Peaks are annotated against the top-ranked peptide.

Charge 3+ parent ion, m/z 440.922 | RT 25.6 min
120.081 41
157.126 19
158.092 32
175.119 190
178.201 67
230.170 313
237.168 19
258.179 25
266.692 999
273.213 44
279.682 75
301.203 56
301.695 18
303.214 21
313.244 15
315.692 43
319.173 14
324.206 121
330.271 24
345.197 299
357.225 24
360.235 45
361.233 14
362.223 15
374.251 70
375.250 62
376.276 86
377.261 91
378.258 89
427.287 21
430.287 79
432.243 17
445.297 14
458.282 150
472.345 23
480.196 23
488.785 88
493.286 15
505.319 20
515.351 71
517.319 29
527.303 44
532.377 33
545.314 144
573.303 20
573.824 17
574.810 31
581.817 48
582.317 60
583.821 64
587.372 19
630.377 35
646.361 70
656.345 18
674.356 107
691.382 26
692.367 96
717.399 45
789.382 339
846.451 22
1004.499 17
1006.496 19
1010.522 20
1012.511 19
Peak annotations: 158.092 = y1-NH3+; 175.119 = y1+; 230.170 = whole tag; 258.179 = y2-NH3++; 266.692 = y2++; 315.692 = y3-NH3++; 324.206 = y3++; 345.197 = b1+; 430.287 = a2+; 432.243 = y5++; 458.282 = b2+; 488.785 = y6++; 515.351 = y2-NH3+; 517.319 = a3+; 527.303 = b3-H2O+; 532.377 = y2+; 545.314 = b3+; 573.824 = b6++; 630.377 = y3-NH3+; 646.361 = a4+; 656.345 = b4-H2O+; 674.356 = b4+; 789.382 = b5+; 846.451 = y5-NH3+
Proposed peptide: [TMT6plex]-DISEN[Deamidated]K[TMT6plex]R
Probability: 0.99
Mods: a TMT 6/10/11-plex tag on the N-terminus, deamidation on N5 and a TMT 6/10/11-plex tag on K6 | Chemical formula: C50[13C]8H99N13[15N]2O19 | Share of listed intensity explained: 69% | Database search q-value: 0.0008 | Species: Mus musculus | Residues whose order the peaks leave open: none

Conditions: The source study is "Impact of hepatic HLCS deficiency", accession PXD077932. The sample was prepared from Mus musculus. Protein cleavage by trypsin. Precursors were fragmented using HCD; instrument: Orbitrap Fusion Lumos.